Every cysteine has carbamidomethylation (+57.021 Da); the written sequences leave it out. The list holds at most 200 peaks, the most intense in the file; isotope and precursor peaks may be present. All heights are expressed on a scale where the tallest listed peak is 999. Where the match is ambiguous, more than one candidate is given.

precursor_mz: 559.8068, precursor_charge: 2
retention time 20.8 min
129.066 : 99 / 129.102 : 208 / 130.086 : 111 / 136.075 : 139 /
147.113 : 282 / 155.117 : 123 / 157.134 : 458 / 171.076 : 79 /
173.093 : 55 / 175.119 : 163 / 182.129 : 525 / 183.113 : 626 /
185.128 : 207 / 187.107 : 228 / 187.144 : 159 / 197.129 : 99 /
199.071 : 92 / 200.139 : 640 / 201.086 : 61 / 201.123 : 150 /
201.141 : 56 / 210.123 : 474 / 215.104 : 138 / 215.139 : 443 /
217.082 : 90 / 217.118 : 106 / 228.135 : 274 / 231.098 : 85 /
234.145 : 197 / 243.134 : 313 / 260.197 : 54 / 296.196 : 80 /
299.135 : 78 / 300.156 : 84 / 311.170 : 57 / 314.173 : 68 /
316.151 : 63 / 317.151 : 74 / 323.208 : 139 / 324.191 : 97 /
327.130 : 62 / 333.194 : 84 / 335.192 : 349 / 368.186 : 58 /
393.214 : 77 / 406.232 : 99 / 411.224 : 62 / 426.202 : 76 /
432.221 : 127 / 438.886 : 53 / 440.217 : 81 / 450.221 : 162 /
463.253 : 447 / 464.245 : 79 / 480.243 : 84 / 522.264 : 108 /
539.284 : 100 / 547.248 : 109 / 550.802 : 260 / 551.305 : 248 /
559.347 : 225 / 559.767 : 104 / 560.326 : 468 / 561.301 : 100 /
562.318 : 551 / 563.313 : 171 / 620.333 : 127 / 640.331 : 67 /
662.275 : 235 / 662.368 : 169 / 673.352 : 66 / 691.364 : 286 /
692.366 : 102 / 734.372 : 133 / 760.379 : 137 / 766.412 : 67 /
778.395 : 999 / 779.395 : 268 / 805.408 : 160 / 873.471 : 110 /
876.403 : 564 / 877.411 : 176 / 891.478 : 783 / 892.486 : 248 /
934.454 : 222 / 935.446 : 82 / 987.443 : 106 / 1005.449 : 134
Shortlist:
  QVISEVGATSK	0.99
Modifications: none; Calculated mass: 1117.5979 Da; Error: +1.0 ppm; Explained intensity: 52%; Backbone bonds with an ion: 9 of 10; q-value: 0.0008; Measured neutral mass: 1117.599 Da
Fragment ions: {"147.113": "y1", "234.145": "y2", "335.192": "y3", "406.232": "y4", "463.253": "y5", "562.318": "y6", "691.364": "y7", "778.395": "y8", "891.478": "y9", "228.135": "b2", "129.102": "y1-H2O", "130.086": "y1-NH3", "217.118": "y2-NH3", "673.352": "y7-H2O", "760.379": "y8-H2O", "873.471": "y9-H2O", "210.123": "b2-H2O", "323.208": "b3-H2O", "324.191": "b3-NH3", "411.224": "b4-NH3", "539.284": "b5-H2O", "766.412": "b8-H2O", "200.139": "a2", "550.802": "precursor-H2O++", "129.066": "int(GA)", "173.093": "int(AT)", "183.113": "int(IS-H2O)", "199.071": "int(SE-H2O)", "201.123": "int(IS)", "217.082": "int(SE)", "316.151": "int(SEV)", "201.141": "a2 isotope", "551.305": "precursor-H2O++ isotope", "692.366": "y7 isotope", "779.395": "y8 isotope", "892.486": "y9 isotope"}

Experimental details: Proteins were subjected to digestion with trypsin. Acquisition details: instrument Q Exactive HF, fragmentation HCD.